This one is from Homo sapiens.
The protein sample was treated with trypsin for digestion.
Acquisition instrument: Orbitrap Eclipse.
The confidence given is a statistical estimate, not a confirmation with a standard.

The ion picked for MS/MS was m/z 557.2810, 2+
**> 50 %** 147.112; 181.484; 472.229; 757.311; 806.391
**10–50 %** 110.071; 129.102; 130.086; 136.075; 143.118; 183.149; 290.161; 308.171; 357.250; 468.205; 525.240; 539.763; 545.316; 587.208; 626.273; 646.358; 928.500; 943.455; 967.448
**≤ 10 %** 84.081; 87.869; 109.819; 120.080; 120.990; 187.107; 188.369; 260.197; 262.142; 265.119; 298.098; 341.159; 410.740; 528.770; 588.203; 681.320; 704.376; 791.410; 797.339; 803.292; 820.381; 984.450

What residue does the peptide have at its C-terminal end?
That is lysine (K).

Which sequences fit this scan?
GLHC[Carbamidomethyl]TGMPIK
P(correct): 0.99
Also possible: -

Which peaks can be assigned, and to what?
immonium K-NH3 = 84.081, immonium H = 110.071, y(1)-H2O = 129.102, y(1)-NH3 = 130.086, a(2) = 143.118, y(1) = 147.112, y(2) = 260.197, b(3)-H2O = 290.161, int(HC[Carbamidomethyl]) = 298.098, b(3) = 308.171, y(3) = 357.250, b(4) = 468.205, y(8)^2 = 472.229, y(9)^2 = 528.770, y(5) = 545.316, b(6) = 626.273, y(6) = 646.358, b(7) = 757.311, y(7) = 806.391, y(8) = 943.455, b(9) = 967.448

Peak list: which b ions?
b3, b4, b6, b7 and b9.

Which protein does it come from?
Leucine--tRNA ligase, cytoplasmic (LARS1, Q9P2J5), residues 89 to 98.